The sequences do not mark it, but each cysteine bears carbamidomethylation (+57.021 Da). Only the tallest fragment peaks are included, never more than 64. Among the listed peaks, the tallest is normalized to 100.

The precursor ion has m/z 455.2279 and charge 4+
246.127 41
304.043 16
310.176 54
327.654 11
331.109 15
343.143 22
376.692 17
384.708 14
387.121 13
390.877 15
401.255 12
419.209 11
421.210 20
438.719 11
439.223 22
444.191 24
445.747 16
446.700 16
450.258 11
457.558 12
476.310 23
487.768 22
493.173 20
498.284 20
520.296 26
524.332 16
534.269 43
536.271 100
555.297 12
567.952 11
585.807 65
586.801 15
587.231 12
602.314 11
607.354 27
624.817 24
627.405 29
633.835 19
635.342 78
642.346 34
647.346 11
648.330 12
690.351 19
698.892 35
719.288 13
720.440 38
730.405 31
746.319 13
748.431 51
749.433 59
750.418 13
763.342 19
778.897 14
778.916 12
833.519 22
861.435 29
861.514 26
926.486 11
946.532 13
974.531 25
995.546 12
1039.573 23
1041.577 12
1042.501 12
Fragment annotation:
- y(2) +YK, 310.176
- y(3) +E, 439.223
- y(4) +P, 536.271
- y(8), 1039.573
- y(8)^2+, 520.296
- y(9)^2+ +M, 585.807
- y(9)^3+, 390.877
- y(10)^2+ +L, 642.346
- y(11)^2+ +L, 698.892
- y(12)^2+ +C, 778.916
- b(11)^2+, 690.351
- y(3)-18, 421.210
- y(6)-18^2+, 376.692
- y(10)-17^2+, 633.835
- int MVR(+14.02)P, 498.284
Top candidate: TCCLLMVR(+14.02)PHPEYK (0.75)
Precursor neutral mass: 1816.882 Da

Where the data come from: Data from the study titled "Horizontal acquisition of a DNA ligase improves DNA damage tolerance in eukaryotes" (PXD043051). Sample from Adineta vaga. The protein sample was treated with trypsin for digestion. Acquisition was done on timsTOF Pro.